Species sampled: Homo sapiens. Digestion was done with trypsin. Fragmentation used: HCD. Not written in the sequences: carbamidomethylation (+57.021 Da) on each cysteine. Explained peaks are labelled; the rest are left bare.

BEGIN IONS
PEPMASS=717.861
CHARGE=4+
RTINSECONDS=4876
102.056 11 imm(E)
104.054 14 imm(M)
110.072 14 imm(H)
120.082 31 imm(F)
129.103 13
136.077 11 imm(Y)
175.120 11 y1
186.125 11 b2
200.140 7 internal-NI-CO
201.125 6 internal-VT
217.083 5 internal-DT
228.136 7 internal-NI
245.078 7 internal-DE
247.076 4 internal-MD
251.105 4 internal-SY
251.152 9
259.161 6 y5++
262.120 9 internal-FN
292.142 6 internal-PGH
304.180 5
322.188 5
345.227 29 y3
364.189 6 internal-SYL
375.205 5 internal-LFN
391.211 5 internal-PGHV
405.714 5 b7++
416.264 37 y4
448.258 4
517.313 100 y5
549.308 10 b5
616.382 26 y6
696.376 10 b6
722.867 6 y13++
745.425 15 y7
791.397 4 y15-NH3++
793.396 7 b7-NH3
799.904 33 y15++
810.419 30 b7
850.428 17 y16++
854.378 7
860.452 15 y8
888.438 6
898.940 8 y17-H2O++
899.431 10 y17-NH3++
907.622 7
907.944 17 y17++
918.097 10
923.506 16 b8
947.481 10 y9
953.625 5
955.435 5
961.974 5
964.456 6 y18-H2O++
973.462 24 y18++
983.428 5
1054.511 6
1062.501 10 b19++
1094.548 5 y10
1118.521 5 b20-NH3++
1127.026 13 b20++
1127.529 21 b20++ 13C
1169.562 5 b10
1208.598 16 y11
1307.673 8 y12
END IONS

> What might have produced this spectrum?
GKSYLFNIMDTPGHVNFSDEVTAGLR - 99%